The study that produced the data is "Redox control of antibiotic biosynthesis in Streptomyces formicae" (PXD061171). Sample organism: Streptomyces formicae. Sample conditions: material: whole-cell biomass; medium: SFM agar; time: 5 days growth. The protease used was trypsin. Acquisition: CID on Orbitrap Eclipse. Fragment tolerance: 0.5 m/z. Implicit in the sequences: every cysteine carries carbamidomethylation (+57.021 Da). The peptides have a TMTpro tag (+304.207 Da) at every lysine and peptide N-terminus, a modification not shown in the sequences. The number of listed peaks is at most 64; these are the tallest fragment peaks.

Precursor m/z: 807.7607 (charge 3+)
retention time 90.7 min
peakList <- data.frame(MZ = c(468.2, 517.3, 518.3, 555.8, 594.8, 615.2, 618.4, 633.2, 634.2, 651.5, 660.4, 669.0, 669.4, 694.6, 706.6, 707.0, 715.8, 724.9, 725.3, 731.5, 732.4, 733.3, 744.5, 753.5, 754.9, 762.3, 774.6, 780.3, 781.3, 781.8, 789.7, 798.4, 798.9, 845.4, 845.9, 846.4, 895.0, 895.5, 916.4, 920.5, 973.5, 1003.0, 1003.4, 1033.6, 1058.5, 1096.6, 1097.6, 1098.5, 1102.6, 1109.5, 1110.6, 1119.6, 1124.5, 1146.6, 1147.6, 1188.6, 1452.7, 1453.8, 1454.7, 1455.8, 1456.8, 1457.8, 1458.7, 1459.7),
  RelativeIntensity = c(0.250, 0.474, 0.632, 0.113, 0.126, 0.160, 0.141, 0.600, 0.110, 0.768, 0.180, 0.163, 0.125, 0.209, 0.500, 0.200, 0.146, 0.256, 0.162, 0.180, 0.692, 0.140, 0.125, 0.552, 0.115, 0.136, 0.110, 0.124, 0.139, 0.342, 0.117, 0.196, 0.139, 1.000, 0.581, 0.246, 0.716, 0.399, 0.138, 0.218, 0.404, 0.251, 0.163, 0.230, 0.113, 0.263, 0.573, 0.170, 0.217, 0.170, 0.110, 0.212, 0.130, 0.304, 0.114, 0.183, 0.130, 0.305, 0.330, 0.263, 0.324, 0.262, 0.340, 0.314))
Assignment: EALLDGSESIEGLAVDTELR (confidence 99%)
Formula: C97[13C]7H174N24[15N]2O39; Matched intensity: 44%; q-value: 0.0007; Source protein: Aminopeptidase N (KY5_2782, A0A291Q7N3); Residues: 676-695; Observed mass: 2420.260 Da; Termini: one end was not made by the enzyme
Identified fragments:
- 518.3: y4
- 615.2: y5-H2O
- 618.4: b3
- 633.2: y5
- 634.2: y5 isotope
- 651.5: b10-H2O(2+) or y12(2+)
- 660.4: b10(2+)
- 724.9: b11(2+)
- 731.5: b4
- 732.4: y6
- 733.3: y6 isotope
- 744.5: b12-H2O(2+)
- 753.5: b12(2+)
- 845.4: b14(2+)
- 895.0: b15(2+)
- 916.4: y8
- 973.5: y9
- 1003.0: b17(2+)
- 1102.6: y10
- 1119.6: b8
- 1124.5: b19(2+)
- 1188.6: b9-H2O